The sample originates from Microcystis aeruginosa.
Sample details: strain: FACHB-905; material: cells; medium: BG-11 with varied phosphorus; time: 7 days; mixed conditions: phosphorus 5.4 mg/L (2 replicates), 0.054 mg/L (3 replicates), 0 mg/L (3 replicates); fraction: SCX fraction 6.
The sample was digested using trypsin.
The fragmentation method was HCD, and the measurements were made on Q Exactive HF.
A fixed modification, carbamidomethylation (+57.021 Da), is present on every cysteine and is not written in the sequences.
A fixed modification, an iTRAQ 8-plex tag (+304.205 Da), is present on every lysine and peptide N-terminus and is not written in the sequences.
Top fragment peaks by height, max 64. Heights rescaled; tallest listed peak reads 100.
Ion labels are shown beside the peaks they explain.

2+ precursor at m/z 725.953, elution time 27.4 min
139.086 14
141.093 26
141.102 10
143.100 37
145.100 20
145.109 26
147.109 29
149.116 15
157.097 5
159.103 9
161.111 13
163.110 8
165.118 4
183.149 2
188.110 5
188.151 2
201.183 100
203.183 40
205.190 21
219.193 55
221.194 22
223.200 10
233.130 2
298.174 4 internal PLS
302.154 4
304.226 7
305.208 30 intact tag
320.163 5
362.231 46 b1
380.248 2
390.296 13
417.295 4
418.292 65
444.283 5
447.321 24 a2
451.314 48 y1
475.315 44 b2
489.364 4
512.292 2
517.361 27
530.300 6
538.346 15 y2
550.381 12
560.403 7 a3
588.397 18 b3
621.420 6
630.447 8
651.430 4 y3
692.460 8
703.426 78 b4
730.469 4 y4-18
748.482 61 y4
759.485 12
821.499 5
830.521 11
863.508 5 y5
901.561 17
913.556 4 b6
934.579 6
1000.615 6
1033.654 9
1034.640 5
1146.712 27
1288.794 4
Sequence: GLIDPLSK
Assignment confidence: high, 99%
Formula: C52[13C]14H115N15[15N]2O18
Theoretical neutral mass: 1449.9016 Da
Explained intensity: 34%
Backbone bonds with an ion: 7 of 7
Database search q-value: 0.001
Protein match: Heat shock protein 40 (dnaJ, B0JXG3)
Organism: Microcystis aeruginosa
Precursor neutral mass: 1449.891 Da
Order not fixed by the main ion series: none